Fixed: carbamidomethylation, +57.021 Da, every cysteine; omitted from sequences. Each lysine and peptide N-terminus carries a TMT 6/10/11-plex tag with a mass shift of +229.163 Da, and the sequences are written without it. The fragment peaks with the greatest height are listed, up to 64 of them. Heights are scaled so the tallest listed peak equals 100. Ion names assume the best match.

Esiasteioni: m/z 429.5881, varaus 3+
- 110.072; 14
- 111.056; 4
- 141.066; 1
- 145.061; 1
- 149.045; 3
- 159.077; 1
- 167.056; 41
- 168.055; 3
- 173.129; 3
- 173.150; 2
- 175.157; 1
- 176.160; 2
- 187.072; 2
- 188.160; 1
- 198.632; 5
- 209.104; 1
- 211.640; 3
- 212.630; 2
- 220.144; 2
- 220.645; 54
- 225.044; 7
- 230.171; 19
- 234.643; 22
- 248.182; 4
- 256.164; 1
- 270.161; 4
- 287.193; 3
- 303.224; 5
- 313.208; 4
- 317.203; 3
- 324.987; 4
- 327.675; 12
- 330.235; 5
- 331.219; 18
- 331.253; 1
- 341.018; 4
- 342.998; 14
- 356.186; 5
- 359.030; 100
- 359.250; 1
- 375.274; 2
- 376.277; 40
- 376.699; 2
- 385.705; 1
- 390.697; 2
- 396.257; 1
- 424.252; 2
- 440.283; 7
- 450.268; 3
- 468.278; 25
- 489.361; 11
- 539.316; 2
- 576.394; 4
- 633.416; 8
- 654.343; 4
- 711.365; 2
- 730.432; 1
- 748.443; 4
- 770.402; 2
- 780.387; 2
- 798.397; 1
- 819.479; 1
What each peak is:
y1 +K	376.28
y2 +I	489.36
y3 +S	576.39
y4 +G	633.42
y5 +N(deam)	748.44
y6 +A	819.48
b1 +T	331.22
b2 +H	468.28
b2++	234.64
b3 +A	539.32
b3++	270.16
b4 +N(deam)	654.34
b4++	327.68
b5 +G	711.37
b5++	356.19
b6 +S	798.40
y1-NH3	359.25
y5-H2O	730.43
b2-H2O	450.27
b6-H2O	780.39
b6-H2O++	390.70
a1	303.22
a2	440.28
a6	770.40
imm. H	110.07
intact tag	230.17
Assignment: THAN(deam)GSIK, 99%
Modified residues: deamidation on N4
Molecular formula: C50[13C]8H97N13[15N]2O17
Calculated mass: 1285.7396 Da
Share of listed intensity explained: 43%
Bond coverage: 7 of 7
Protein's organism: Mus musculus

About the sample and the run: The origin of the sample is Mus musculus. The sample: strain: C57BL/6J; material: pancreatic islets.